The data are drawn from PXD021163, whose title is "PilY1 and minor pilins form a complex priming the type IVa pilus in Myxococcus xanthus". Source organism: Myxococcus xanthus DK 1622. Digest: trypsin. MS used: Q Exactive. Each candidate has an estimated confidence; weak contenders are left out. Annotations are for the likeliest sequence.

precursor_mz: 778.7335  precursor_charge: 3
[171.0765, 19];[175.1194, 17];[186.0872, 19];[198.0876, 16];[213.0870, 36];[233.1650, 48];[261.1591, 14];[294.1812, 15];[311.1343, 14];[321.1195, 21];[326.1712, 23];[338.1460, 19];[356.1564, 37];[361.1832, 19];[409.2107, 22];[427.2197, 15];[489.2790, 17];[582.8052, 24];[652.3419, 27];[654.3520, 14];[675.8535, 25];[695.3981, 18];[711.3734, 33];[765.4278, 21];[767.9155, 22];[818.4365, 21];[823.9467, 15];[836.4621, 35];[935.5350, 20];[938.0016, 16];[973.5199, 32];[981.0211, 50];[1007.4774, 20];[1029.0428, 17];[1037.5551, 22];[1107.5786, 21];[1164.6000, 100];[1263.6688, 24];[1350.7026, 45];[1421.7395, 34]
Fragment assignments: 175.1194 is y1+ +R; 361.1832 is y3+ +GE; 489.2790 is y4+ +K; 652.3419 is y5+ +Y; 765.4278 is y6+ +L; 836.4621 is y7+ +A; 935.5350 is y8+ +V; 1107.5786 is y10+ +GD; 1164.6000 is y11+ +G; 582.8052 is y11++; 1263.6688 is y12+ +V; 1350.7026 is y13+ +S; 675.8535 is y13++; 1421.7395 is y14+ +A; 711.3734 is y14++; 767.9155 is y15++ +L; 818.4365 is y16++ +T; 981.0211 is y19++ +PDL; 186.0872 is b3+ +AGG; 356.1564 is b5-H2O+; 213.0870 is int. PD; 326.1712 is int. PDL; 427.2197 is int. PDLT
Possible identities: {"AGGTSPDLTLASVGGDVALYKGER": "confident"}
Modifications: none
Chemical formula: C100H164N28O36
Precursor mass error: -3.3 ppm
Explained intensity: 67%
Cleavages seen: 16 of 23
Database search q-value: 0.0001
Measured neutral mass: 2333.179 Da
Order taken from the database: A1-G3, T4-S5, P6-L8, G15-D16, G22-E23